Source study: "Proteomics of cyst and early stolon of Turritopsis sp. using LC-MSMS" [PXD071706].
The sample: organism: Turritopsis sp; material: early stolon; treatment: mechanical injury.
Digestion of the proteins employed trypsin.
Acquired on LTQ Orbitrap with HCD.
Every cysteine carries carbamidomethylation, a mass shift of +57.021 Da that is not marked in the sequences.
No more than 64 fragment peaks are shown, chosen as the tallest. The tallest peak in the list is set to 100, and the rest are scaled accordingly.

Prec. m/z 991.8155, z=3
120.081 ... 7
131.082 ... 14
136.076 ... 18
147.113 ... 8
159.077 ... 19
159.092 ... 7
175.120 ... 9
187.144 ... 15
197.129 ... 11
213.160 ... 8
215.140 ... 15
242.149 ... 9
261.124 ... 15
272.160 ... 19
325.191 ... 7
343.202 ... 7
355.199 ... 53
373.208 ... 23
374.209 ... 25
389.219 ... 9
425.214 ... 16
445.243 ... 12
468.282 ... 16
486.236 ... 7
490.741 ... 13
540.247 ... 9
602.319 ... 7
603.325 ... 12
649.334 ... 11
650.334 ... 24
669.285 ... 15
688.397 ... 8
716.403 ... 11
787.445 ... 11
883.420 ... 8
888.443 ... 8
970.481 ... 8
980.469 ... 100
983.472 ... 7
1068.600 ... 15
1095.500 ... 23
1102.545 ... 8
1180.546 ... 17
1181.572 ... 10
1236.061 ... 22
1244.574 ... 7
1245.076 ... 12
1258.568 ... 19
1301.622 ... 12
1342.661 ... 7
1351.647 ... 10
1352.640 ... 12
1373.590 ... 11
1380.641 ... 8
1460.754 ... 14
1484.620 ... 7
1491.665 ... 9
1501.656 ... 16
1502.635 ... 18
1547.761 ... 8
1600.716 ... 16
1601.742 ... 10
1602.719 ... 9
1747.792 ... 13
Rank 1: SALTIQFIQSHFVQDYDPTIEDSYR (99%)
Calculated monoisotopic mass: 2972.4192 Da; Precursor mass error: +1.8 ppm; Share of listed intensity explained: 65%; Bond coverage: 17 of 24; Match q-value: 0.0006; Order not fixed by the main ion series: S1-A2, F7-H11, T19-I20, S23-Y24
What each peak is: 120.08: F immonium, 131.08: a2, 136.08: Y immonium, 159.08: b2, 175.12: y1, 187.14: int LT-CO, 197.13: int LT-H2O, 215.14: int LT, 242.15: int IQ, 272.16: b3, 325.19: int TIQ-H2O, 343.20: int TIQ, 355.20: b4-H2O, 373.21: b4, 389.22: int IQF, 425.21: y3, 468.28: b5-H2O, 490.74: y8 2+, 540.25: y4, 669.29: y5, 883.42: y7, 980.47: y8, 1095.50: y9, 1180.55: y19 2+, 1236.06: y20-NH3 2+, 1244.57: y20 2+, 1245.08: y20 2+ iso1, 1258.57: y10, 1342.66: y22-H2O 2+, 1351.65: y22 2+, 1373.59: y11, 1484.62: y12-NH3, 1501.66: y12, 1600.72: y13, 1747.79: y14